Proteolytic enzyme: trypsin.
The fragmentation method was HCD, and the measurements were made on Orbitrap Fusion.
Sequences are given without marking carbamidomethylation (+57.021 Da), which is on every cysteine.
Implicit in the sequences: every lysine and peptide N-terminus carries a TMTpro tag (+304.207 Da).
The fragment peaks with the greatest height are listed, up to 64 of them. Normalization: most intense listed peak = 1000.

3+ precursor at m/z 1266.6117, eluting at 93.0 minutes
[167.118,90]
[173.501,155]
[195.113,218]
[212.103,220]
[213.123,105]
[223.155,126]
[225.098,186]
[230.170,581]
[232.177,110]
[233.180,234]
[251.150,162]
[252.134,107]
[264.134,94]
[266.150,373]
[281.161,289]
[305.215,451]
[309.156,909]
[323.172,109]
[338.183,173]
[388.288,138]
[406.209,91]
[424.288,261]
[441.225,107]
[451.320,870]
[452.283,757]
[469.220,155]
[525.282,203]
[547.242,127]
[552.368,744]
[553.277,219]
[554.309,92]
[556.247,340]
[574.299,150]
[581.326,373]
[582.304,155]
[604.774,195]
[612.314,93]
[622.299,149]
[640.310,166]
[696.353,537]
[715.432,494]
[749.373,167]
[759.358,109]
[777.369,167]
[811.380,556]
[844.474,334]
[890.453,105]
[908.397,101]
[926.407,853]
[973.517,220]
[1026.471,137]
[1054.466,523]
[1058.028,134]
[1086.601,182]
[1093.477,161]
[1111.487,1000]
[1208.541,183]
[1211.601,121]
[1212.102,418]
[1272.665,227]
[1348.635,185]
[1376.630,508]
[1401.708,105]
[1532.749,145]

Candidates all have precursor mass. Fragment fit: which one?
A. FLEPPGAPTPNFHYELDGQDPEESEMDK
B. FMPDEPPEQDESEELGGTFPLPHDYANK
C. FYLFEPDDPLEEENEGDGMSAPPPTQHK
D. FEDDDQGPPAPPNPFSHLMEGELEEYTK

D
Matching the b and y ions to the spectrum gives 3 for A, 3 for B, 2 for C and 19 for D.

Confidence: 99%
Annotation: 167.118: int. PP-CO | 195.113: int. PP | 212.103: int. PN | 223.155: int. HL-CO | 225.098: int. SH | 251.150: int. HL | 252.134: int. GPP | 266.150: int. PPA | 305.215: cleaved tag | 309.156: int. PPN | 323.172: int. GPPA | 338.183: int. SHL | 406.209: int. PPNP | 424.288: a1 | 451.320: y1 | 452.283: b1 | 469.220: int. PFSH | 552.368: y2 | 553.277: int. PPNPF | 574.299: int. PPAPPN | 581.326: b2 | 582.304: int. PFSHL | 640.310: int. PPNPFS | 696.353: b3 | 715.432: y3 | 811.380: b4 | 844.474: y4 | 908.397: b5-H2O | 926.407: b5 | 973.517: y5 | 1026.471: a6 | 1054.466: b6 | 1086.601: y6 | 1093.477: b7-H2O | 1111.487: b7 | 1208.541: b8 | 1211.601: y18²⁺ | 1272.665: y8 | 1348.635: a10 | 1376.630: b10 | 1401.708: y9 | 1532.749: y10